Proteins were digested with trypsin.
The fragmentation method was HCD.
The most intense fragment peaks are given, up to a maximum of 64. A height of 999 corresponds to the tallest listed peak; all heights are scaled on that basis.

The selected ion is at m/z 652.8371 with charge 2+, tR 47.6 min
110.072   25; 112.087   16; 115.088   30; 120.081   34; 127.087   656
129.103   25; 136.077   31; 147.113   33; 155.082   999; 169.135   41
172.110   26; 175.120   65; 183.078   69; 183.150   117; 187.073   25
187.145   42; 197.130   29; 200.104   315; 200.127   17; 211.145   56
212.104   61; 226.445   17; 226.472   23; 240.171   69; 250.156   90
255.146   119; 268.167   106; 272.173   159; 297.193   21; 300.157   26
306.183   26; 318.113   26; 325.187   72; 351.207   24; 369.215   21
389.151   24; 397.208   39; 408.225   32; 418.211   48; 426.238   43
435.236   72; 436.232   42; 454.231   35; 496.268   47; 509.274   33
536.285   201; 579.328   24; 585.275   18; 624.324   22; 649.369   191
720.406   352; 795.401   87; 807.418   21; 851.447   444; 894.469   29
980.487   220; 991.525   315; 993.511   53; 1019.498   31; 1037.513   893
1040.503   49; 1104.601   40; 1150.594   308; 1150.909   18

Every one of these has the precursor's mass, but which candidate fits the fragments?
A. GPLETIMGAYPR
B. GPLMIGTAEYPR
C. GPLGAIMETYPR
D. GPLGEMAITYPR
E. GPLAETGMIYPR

(D)

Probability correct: 99%
Peak annotations: 175.120 [y1] | 272.173 [y2] | 435.236 [y3] | 536.285 [y4] | 649.369 [y5] | 720.406 [y6] | 851.447 [y7] | 980.487 [y8] | 1037.513 [y9] | 1150.594 [y10] | 624.324 [y11(2+)] | 155.082 [b2] | 268.167 [b3] | 325.187 [b4] | 454.231 [b5] | 585.275 [b6] | 255.146 [y2-NH3] | 418.211 [y3-NH3] | 1019.498 [y9-H2O] | 250.156 [b3-H2O] | 127.087 [a2] | 240.171 [a3] | 297.193 [a4] | 426.238 [a5] | 183.150 [int PL-CO] | 187.073 [int GE] | 211.145 [int PL] | 300.157 [int LGE] | 318.113 [int GEM] | 389.151 [int GEMA] | 397.208 [int PLGE] | 112.087 [Imm-R-NH3] | 136.077 [Imm-Y]